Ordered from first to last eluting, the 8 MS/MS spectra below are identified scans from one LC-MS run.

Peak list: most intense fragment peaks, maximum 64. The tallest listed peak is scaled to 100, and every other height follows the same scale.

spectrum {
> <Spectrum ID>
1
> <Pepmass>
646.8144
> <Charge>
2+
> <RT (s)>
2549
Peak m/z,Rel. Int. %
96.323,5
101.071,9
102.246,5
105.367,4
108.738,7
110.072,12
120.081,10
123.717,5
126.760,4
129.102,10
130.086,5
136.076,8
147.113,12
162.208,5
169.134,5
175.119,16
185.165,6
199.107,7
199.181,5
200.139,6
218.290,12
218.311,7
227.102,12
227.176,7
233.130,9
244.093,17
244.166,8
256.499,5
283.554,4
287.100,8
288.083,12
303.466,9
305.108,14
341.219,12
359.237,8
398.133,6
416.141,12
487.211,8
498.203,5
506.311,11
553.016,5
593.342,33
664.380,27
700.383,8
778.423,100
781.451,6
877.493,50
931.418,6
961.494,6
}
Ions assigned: y1 +R (175.12), y3 +LA (359.24), y4 +F (506.31), y5 +S (593.34), y6 +A (664.38), y7 +N (778.42), y8 +V (877.49), b3 +GDD (288.08), b4 +Q (416.14), b4-H2O (398.13), internal DQ (244.09), Imm-Q (101.07), Imm-F (120.08)
Call: GDDQVNASFLAR
Probability correct: 99%
Molecular formula: C54H85N17O20
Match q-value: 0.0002
Residues whose order the peaks leave open: G1-D3, L10-A11

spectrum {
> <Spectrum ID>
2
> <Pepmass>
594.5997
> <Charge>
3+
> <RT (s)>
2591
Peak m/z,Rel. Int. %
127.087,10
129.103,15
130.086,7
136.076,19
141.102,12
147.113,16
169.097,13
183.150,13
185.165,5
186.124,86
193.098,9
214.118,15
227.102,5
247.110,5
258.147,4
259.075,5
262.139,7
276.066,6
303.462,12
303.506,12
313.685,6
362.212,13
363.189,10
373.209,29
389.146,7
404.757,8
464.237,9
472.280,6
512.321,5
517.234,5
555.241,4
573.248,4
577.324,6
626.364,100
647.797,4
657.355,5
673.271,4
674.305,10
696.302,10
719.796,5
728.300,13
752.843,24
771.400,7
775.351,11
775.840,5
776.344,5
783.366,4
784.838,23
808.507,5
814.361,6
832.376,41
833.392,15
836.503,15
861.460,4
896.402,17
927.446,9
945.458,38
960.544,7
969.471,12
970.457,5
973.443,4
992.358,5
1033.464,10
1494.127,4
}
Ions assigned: y1 +K (147.11), y2 +D (262.14), y3 +T (363.19), y4 +T (464.24), y5 +L (577.32), y8 +GM[+15.9949]D (896.40), y9 +H (1033.46), y9^2 (517.23), y11^2 +NF (647.80), y12^2 +C[+58.0055] (728.30), y13^2 +L (784.84), b2 +NV (214.12), y1-H2O (129.10), y1-NH3 (130.09), y9-CH4SO (969.47), y12-CH4SO^2 (696.30), y12-NH3^2 (719.80), y13-CH4SO^2 (752.84), y13-H2O^2 (775.84), a2 (186.12), y13-H2O^2+i (776.34)
Call: NVLC[+58.0055]NFHGM[+15.9949]DLTTDK
Probability correct: 90%

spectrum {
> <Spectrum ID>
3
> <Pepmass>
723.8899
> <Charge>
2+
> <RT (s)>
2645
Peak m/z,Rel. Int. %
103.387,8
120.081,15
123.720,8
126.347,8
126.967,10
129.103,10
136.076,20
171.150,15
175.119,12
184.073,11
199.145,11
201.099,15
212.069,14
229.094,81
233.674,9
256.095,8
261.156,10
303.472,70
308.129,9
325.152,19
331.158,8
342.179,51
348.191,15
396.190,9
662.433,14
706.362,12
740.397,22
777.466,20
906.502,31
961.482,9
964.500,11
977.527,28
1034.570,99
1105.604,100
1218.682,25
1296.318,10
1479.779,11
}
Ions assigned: y5 (662.43), y6 +D (777.47), y7 +E (906.50), y8 +A (977.53), y9 +G (1034.57), y10 +A (1105.60), y11 +L (1218.68), b2 +NN (229.09), b3 +L (342.18), y1-H2O (129.10), b2-NH3 (212.07), b3-NH3 (325.15), b4-NH3 (396.19), a2 (201.10), Imm-F (120.08)
Call: NNLAGAEDLFVRK
Probability correct: 99%
Molecular formula: C63H103N19O20
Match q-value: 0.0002
Residues whose order the peaks leave open: L9-K13

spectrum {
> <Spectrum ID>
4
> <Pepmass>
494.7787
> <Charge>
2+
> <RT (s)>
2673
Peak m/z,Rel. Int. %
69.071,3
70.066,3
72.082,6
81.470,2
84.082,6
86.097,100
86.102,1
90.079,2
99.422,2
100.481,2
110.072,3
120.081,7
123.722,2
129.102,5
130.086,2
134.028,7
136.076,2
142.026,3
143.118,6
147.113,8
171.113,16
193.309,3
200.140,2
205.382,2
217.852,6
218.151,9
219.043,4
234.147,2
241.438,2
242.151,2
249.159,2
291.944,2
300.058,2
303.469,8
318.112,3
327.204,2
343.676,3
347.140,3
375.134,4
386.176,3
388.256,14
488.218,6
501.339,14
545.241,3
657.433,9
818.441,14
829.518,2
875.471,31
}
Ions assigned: y1 +K (147.11), y2 +A (218.15), y4 +GI (388.26), y5 +I (501.34), y7 +GV (657.43), y8 +C[+58.0055] (818.44), y9 +G (875.47), b2 +IG (171.11), b5 +C[+58.0055]GV (488.22), y1-H2O (129.10), y1-NH3 (130.09), y2-H2O (200.14), a2 (143.12), internal GC[+58.0055] (219.04), internal GIA (242.15), internal C[+58.0055]GV (318.11), internal GVIG (327.20), internal GC[+58.0055]GV (375.13), Imm-V (72.08), Imm-K-NH3 (84.08), Imm-L/I (86.10)
Call: IGC[+58.0055]GVIGIAK
Probability correct: 90%

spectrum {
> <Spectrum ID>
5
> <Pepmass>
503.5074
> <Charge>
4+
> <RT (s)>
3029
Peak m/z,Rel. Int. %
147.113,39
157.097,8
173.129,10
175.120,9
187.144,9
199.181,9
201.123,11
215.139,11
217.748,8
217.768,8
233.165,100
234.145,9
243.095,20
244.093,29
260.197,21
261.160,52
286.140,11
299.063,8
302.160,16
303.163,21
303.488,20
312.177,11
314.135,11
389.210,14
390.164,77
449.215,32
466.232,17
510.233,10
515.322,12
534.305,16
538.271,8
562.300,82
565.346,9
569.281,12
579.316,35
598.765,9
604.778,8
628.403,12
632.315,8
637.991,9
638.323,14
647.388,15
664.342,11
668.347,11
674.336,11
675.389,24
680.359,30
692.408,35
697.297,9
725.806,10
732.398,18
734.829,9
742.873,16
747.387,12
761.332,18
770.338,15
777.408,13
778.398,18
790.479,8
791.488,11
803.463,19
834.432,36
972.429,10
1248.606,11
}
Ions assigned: y1 +K (147.11), y2 +I (260.20), y3^2 +I (187.14), y8 (803.46), y11 +FC[+58.0055]H (1248.61), y12^2 +V (674.34), y13^2 +H (742.87), b2 +VG (157.10), b7 (664.34), b11^2 (604.78)
Call: VGADLAHVFC[+58.0055]HSNASAIIK
Probability correct: 90%

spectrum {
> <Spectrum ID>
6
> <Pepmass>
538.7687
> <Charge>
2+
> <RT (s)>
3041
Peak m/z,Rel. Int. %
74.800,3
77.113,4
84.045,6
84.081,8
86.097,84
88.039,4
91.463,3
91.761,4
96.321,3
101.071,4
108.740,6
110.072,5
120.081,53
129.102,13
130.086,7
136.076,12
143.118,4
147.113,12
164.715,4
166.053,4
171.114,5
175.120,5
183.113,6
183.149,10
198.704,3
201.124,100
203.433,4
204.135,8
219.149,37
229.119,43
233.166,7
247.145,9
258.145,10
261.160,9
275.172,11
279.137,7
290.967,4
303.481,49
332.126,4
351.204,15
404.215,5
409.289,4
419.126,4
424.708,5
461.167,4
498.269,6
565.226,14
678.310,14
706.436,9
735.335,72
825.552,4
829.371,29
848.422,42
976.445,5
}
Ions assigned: y1 +K (147.11), y2 +Q (275.17), y3 +E (404.22), y4 +C[+58.0055] (565.23), y5 +L (678.31), y6 +G (735.34), y7 +L (848.42), y7^2 (424.71), b2 +DL (229.12), y1-H2O (129.10), y1-NH3 (130.09), y2-NH3 (258.15), a1 (88.04), a2 (201.12), internal LG-CO (143.12), internal LG (171.11), internal GLC[+58.0055] (332.13), internal C[+58.0055]EQ (419.13), Imm-E-H2O (84.05), Imm-K-NH3 (84.08), Imm-L/I (86.10), Imm-Q (101.07)
Call: DLLGLC[+58.0055]EQK
Probability correct: 90%
Probably co-isolated: VFSEDFFGK (2+), giving y2 (204.14), b2 (247.15), y3 (351.20), y4 (498.27), y7 (829.37), y8 (976.45)

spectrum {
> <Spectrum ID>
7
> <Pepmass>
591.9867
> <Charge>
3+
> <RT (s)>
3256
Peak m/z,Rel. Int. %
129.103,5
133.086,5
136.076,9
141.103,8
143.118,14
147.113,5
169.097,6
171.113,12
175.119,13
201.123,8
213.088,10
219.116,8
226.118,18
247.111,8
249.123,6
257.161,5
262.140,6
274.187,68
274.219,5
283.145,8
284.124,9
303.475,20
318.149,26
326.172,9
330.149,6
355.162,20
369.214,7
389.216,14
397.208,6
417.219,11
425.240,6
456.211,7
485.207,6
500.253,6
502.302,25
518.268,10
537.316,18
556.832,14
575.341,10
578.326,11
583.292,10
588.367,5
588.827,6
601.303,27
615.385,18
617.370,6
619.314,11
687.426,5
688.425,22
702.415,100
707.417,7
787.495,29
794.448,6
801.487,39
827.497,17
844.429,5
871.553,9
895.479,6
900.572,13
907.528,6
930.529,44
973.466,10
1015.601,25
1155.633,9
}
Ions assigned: y1 +R (175.12), y2 +V (274.19), y3 +D (389.22), y4 +L (502.30), y5 +L (615.39), y6 +S (702.42), y7 +V (801.49), y8 +E (930.53), y10 +PQ (1155.63), y10^2 (578.33), b2 +AV (171.11), b3 +M[Oxidation] (318.15), b4 +V (417.22), b5 +T (518.27), b6 +T (619.31), b8 +PQ (844.43), b9 +E (973.47), y2-NH3 (257.16), b5-H2O (500.25), b6-H2O (601.30), a2 (143.12), internal VT (201.12), internal VM[Oxidation]-CO (219.12), internal PQ (226.12), internal VM[Oxidation] (247.11), internal PQE (355.16), internal TPQE (456.21)
Call: AVM[Oxidation]VTTPQEVSLLDVR
Probability correct: 99%
Molecular formula: C76H132N20O26S
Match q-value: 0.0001
Residues whose order the peaks leave open: A1-V2, P7-Q8

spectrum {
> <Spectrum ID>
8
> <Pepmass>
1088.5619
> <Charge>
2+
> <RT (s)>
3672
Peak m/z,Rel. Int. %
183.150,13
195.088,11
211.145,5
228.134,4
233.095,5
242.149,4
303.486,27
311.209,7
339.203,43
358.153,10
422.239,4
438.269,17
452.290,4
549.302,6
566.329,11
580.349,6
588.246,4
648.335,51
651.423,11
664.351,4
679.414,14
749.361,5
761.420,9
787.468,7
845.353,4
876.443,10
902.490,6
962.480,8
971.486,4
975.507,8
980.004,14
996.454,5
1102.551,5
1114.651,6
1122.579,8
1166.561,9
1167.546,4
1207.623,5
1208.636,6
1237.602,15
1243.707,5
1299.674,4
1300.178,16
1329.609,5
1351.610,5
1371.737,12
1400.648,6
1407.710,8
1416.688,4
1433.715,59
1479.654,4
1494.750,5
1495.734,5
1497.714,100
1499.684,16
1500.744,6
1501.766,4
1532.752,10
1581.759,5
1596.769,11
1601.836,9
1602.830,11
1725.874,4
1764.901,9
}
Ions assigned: y9 (996.45), y11 +GI (1166.56), y12 +Y (1329.61), y13 +A (1400.65), y14 +P (1497.71), y14^2 (749.36), y15 +V (1596.77), b3 +AGL (242.15), b4 +P (339.20), b5 +I (452.29), b6 +Q (580.35), b7 +V (679.41), y14-CH4SO (1433.72), a4 (311.21), a7 (651.42), internal PIQV (438.27)
Call: AGLPIQVPAYGINM[+15.9949]LC[+58.0055]GSGLK
Probability correct: 90%

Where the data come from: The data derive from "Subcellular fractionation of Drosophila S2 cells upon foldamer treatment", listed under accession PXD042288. Organism(s): Drosophila melanogaster. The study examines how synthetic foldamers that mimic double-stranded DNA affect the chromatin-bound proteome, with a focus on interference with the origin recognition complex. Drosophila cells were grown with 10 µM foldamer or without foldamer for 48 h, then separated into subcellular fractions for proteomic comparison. Proteolytic enzyme: trypsin. Instrument: Q Exactive HF (fragmentation by HCD).